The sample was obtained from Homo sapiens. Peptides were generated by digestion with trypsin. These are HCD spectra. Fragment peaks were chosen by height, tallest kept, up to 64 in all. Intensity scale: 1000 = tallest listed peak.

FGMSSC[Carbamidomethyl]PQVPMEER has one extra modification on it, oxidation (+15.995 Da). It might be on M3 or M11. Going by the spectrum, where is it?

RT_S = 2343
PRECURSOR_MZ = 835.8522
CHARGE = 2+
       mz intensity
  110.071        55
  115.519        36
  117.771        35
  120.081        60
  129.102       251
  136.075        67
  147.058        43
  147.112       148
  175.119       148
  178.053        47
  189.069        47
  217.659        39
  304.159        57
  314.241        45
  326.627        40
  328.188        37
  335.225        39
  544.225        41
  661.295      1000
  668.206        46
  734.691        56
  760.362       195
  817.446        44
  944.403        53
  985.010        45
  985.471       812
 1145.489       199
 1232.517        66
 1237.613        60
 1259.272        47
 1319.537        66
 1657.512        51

So it is M3: FGM[Oxidation]SSC[Carbamidomethyl]PQVPMEER. y5 at 661.295, y8 at 985.471 and y9 at 1145.489: consistent with M3, not with M11.

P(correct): 99%
Marked peaks:
661.295  y5
985.471  y8
1145.489  y9
760.362  y6
175.119  y1
1232.517  y10
120.081  imm. F
304.159  y2
668.206  b6-H2O